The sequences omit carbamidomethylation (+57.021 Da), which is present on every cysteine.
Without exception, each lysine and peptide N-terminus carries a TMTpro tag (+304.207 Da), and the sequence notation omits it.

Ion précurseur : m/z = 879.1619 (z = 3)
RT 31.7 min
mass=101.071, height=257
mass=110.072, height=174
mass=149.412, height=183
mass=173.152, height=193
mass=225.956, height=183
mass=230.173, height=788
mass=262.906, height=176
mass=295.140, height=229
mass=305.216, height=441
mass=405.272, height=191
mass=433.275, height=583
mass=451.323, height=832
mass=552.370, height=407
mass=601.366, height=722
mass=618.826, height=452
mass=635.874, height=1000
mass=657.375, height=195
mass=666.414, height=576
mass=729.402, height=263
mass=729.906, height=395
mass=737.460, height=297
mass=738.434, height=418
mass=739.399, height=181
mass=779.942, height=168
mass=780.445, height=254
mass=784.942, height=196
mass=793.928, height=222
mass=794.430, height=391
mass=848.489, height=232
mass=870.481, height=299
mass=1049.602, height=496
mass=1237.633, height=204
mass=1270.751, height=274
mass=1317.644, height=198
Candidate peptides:
1) KSMSLDMGQPSQANTK (confidence 90%)
Modified residues: only the fixed ones
Elemental formula: C93[13C]21H194N24[15N]6O35S2
Precursor error: +13.2 ppm
Matched intensity: 50%
Bonds covered: 7 of 15
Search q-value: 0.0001
Fragment annotation:
101.071	imm Q
305.216	tag ion
451.323	y1
552.370	y2
635.874	b6²⁺
666.414	y3
729.906	b8²⁺
737.460	y4
784.942	b9-H2O²⁺
793.928	b9²⁺
794.430	b9²⁺+i
848.489	y5-NH3
1049.602	y7
1270.751	b6

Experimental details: Derived from Mus musculus. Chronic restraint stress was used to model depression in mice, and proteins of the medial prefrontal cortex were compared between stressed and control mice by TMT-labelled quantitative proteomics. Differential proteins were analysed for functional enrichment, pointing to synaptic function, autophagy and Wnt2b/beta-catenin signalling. Experimental condition: material: medial prefrontal cortex. Protease used: trypsin. The experiment used Orbitrap Fusion Lumos as its mass spectrometer.